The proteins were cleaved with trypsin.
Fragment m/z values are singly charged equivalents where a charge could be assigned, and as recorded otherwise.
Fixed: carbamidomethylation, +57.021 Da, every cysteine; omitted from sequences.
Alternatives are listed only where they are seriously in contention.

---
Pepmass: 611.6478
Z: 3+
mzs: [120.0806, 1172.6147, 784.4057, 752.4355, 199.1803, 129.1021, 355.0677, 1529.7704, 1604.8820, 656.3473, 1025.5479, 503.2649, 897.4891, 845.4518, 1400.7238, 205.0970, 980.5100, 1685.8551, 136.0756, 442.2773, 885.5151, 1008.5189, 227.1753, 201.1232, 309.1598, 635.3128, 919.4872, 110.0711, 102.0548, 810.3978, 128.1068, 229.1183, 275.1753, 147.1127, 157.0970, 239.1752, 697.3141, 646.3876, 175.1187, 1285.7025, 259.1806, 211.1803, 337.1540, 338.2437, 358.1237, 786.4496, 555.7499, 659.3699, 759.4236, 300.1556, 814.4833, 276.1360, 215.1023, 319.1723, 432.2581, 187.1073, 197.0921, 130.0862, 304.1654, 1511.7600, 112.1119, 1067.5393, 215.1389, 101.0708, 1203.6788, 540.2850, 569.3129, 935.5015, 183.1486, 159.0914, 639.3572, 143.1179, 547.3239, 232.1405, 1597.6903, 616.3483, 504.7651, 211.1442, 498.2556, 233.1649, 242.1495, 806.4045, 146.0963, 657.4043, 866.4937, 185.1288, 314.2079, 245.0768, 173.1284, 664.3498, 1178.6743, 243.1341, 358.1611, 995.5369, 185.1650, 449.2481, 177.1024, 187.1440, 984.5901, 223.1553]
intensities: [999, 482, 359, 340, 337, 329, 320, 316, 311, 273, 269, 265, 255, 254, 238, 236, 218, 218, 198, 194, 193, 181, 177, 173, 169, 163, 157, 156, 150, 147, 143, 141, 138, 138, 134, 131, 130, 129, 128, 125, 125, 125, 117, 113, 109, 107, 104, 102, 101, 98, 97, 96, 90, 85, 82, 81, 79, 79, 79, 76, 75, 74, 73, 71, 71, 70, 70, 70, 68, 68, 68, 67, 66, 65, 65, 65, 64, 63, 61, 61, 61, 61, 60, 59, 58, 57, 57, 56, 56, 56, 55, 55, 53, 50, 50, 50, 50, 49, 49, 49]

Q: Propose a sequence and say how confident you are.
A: FGVEDIFQIQSHLSGR
ID confidence: 0.99

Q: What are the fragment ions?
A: 175.1187: y1 | 232.1405: y2 | 319.1723: y3 | 432.2581: y4 | 569.3129: y5 | 656.3473: y6 | 784.4057: y7 | 897.4891: y8 | 449.2481: y8(2+) | 1025.5479: y9 | 1172.6147: y10 | 1285.7025: y11 | 1400.7238: y12 | 1529.7704: y13 | 1685.8551: y15 | 205.0970: b2 | 304.1654: b3 | 1008.5189: y9-NH3 | 504.7651: y9-NH3(2+) | 1511.7600: y13-H2O | 806.4045: y14-NH3(2+) | 177.1024: a2 | 358.1611: EDI internal | 101.0708: imm(Q) | 102.0548: imm(E) | 110.0711: imm(H) | 120.0806: imm(F)

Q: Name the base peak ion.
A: The peak at m/z 120.0806 is assigned to imm(F), which represents the immonium ion of phenylalanine.

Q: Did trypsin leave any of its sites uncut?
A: Zero.